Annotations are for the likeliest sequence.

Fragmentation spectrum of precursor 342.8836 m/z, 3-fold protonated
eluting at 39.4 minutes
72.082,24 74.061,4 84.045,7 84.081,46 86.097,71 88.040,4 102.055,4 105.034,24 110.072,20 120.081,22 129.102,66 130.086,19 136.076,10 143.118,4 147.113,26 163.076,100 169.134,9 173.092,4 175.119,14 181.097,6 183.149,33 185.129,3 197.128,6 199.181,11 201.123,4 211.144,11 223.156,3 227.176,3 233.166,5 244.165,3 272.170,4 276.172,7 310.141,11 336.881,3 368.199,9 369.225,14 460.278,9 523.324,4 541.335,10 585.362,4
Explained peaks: 147.113 [y1]; 74.061 [y1++]; 541.335 [y5]; 211.144 [b2]; 129.102 [y1-H2O]; 130.086 [y1-NH3]; 523.324 [y5-H2O]; 183.149 [a2]; 336.881 [p-H2O+++]; 72.082 [Imm-V]; 84.081 [Imm-K-NH3]; 86.097 [Imm-L/I]; 120.081 [Imm-F]
Sequence: PIFKPTPVK [long shot]
Measured neutral mass: 1025.629 Da

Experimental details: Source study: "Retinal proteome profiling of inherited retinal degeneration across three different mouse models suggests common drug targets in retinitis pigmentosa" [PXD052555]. Material from Mus musculus was analysed. Sample conditions: material: retina; genotype: wild type; health: healthy; time: postnatal day 38; setting: dark rearing to postnatal day 28, then cyclic light rearing for 9 days; sex: female. Proteins were cut into peptides with trypsin. Instrument used: Q Exactive. Fragmentation used: HCD.